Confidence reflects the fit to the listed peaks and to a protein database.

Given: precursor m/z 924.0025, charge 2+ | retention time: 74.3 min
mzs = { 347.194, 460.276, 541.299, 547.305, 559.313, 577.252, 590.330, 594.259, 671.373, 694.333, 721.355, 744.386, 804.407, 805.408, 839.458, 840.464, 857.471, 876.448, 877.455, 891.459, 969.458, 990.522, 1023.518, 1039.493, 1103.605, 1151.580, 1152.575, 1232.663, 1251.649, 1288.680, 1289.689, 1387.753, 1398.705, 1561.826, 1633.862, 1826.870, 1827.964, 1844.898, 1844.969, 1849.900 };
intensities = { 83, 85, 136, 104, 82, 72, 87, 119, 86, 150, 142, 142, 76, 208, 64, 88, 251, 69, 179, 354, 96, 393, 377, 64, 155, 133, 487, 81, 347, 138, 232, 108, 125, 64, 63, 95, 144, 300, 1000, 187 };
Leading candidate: LTASSVGQIVGLC(pam)SAEIK (very strong)
Elemental formula: C79H139N21O27S
Precursor mass error: +1.9 ppm
Matched intensity: 31%
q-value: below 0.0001
Source protein: Coiled-coil domain-containing protein 93 (CCDC93, Q567U6)
Precursor neutral mass: 1845.990 Da
Order taken from the database: L1-A3, G7-Q8, G11-L12, A15-K18
Fragment assignments: 460.276 y4 | 541.299 b6-H2O | 547.305 y5 | 559.313 b6 | 721.355 y6 | 744.386 b8 | 839.458 b9-H2O | 857.471 b9 | 891.459 y8 | 990.522 y9 | 1103.605 y10 | 1288.680 y12 | 1387.753 y13 | 1561.826 y15

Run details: The biological material was derived from Homo sapiens. Recorded for this sample: material: cerebral cortex; clinical group: chronic traumatic encephalopathy; extract: sarkosyl-insoluble fraction. Digestion was done with trypsin. Acquired on timsTOF Pro.